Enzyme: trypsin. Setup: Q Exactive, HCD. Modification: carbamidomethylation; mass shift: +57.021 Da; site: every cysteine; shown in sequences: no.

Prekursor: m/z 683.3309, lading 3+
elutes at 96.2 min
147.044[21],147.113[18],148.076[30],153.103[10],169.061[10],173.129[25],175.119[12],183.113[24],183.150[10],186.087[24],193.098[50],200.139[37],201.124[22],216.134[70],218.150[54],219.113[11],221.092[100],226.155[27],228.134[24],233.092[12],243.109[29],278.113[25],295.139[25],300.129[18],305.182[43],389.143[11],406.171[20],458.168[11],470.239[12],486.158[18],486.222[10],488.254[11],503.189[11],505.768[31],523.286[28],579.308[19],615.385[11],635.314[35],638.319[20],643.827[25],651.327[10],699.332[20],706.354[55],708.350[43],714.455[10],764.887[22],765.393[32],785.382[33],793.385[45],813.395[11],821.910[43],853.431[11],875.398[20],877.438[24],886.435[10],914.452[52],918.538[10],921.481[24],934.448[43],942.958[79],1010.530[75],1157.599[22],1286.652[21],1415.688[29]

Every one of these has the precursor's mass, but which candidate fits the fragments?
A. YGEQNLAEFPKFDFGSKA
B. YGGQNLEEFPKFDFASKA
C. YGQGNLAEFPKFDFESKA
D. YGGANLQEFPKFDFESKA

Choice B (YGGQNLEEFPKFDFASKA). Matches (b and y ions) = 5 for A, 20 for B, 10 for C and 7 for D.

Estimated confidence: 99%
Explained peaks: 186.087: int(GQ), 193.098: a2, 200.139: y2-H2O, 201.124: y2-NH3, 216.134: int(SK), 218.150: y2, 219.113: int(FA), 221.092: b2, 226.155: int(PK), 228.134: int(NL), 243.109: int(QN), 278.113: b3, 300.129: int(GQN), 305.182: y3, 389.143: b4-NH3, 406.171: b4, 486.222: int(NLEE), 488.254: int(PKFD), 503.189: b5-NH3, 505.768: y9++, 523.286: y5, 579.308: y10++, 635.314: y11-NH3++, 638.319: y6, 643.827: y11++, 699.332: y12-H2O++, 706.354: int(PKFDFA), 708.350: y12++, 764.887: y13++, 765.393: y13++ M+1, 785.382: y7, 813.395: y14-NH3++, 821.910: y14++, 877.438: y15-NH3++, 914.452: y16++, 934.448: y17-NH3++, 942.958: y17++, 1010.530: y9, 1157.599: y10, 1286.652: y11, 1415.688: y12